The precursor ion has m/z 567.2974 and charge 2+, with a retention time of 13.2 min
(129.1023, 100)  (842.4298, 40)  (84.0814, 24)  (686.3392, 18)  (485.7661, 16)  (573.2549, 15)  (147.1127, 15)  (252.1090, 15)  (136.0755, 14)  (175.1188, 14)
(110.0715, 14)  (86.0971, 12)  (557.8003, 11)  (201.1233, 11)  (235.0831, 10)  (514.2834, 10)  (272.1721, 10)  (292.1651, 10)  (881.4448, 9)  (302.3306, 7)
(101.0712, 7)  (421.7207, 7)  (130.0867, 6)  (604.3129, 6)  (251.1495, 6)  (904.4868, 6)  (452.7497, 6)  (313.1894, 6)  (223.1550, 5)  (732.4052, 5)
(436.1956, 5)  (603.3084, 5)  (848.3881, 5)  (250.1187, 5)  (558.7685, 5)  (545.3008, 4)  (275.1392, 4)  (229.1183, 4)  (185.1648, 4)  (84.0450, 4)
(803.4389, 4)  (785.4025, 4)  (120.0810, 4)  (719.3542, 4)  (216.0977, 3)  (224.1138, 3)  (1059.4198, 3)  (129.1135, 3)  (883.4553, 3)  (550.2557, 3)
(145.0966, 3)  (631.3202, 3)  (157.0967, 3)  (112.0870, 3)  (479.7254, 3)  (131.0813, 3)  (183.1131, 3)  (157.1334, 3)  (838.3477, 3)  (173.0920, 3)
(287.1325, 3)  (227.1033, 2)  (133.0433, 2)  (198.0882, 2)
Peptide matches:
  YKGVLHC(cam)TR (prob. 99%)
Modified residues: carbamidomethylation on C7; Theoretical neutral mass: 1132.5811 Da; Error: -0.8 ppm; Intensity explained: 37%; Bond coverage: 7 of 8; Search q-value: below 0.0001; Measured neutral mass: 1132.580 Da; Residues the ladder does not order: C7-T8
Labelled peaks:
* 84.0814 = imm. K-NH3
* 86.0971 = imm. L/I
* 110.0715 = imm. H
* 112.0870 = imm. R-NH3
* 129.1135 = imm. R
* 133.0433 = imm. C(cam)
* 136.0755 = imm. Y
* 175.1188 = y1
* 275.1392 = b2-NH3
* 287.1325 = y4^2
* 292.1651 = b2
* 421.7207 = y7^2
* 436.1956 = y3
* 485.7661 = y8^2
* 573.2549 = y4
* 686.3392 = y5
* 785.4025 = y6
* 842.4298 = y7

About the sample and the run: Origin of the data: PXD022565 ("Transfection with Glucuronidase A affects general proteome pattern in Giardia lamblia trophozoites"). Sample origin: Giardia duodenalis assemblage B. Proteins were digested with trypsin. These are HCD spectra acquired on Q Exactive HF.